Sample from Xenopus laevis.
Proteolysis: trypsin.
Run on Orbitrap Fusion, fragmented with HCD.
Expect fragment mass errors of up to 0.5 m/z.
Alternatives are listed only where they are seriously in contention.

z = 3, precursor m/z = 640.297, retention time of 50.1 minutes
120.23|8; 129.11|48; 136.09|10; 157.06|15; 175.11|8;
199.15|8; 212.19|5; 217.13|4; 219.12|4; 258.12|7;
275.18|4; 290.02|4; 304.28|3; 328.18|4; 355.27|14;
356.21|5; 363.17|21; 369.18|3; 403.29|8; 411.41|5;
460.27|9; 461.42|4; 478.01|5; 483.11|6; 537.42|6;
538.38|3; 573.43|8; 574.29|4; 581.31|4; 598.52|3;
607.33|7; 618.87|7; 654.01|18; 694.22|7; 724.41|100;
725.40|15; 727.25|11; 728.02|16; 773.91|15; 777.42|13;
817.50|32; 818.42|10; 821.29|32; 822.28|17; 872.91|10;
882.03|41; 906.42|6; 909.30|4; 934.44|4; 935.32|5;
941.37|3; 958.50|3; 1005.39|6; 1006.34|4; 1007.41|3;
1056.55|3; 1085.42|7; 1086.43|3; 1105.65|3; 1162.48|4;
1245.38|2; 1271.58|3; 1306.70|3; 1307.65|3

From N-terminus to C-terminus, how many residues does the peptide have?
Its length is 16 residues.

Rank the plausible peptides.
GVESVPNYFYREDGMR [99%]

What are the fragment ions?
  175.11 y1
  363.17 y3
  607.33 y5
  304.28 y5++
  537.42 y8++
  618.87 y9++
  724.41 y11++
  773.91 y12++
  817.50 y13++
  882.03 y14++
  157.06 b2
  460.27 y4-H2O
  909.30 y7-NH3
  355.27 b4-H2O
  129.11 a2
  258.12 a3
  872.91 b15++ or y14-H2O++
  120.23 imm(F)
  136.09 imm(Y)
  356.21 b4-H2O isotope

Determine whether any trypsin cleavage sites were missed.
The missed-cleavage count is 1, with no cut after R11.